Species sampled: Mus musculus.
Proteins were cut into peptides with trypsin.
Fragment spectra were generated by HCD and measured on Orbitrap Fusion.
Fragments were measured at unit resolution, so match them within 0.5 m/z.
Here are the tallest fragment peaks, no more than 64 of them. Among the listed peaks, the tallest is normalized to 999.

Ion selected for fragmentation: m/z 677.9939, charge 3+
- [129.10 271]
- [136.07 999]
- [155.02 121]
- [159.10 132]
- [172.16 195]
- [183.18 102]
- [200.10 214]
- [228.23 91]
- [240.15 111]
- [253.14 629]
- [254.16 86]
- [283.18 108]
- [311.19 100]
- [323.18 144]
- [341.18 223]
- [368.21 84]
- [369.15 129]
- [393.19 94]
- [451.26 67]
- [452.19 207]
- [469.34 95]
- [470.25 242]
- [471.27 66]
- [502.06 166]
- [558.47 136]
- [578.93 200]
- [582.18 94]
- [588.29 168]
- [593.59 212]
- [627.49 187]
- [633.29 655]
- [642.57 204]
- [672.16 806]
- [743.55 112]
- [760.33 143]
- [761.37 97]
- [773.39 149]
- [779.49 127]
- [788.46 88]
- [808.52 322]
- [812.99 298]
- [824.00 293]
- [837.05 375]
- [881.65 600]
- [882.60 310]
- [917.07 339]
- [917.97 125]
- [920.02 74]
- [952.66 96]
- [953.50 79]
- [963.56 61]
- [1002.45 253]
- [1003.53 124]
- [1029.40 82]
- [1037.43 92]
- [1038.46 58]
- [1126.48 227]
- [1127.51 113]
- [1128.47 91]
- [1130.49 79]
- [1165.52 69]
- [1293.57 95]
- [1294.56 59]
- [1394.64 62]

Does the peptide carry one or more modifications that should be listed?
None to report.

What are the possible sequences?
QASVTYQKPDKQEEFYA
Confidence in the match: 0.99
Other contenders: none found

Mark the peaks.
136.07: imm Y, 172.16: a2+, 200.10: b2+, 253.14: y2+, 368.21: b4-H2O+, 369.15: b4-NH3+, 469.34: b5-H2O+, 470.25: b5-NH3+, 471.27: b5-NH3+ iso1, 502.06: b13+++ or b9++, 633.29: b6-NH3+, 672.16: prec-H2O+++, 743.55: b13-H2O++, 760.33: b7-H2O+, 773.39: y12++, 824.00: y13++, 881.65: b15-H2O++, 917.07: y15++, 952.66: y16++, 1029.40: y8+, 1126.48: y9+, 1127.51: y9+ iso1

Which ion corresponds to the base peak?
At m/z 136.07 the ion is imm Y, which denotes the immonium ion of tyrosine.

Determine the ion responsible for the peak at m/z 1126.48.
m/z 1126.48, ion y9+, the last 9 residues (PDKQEEFYA), charge 1+.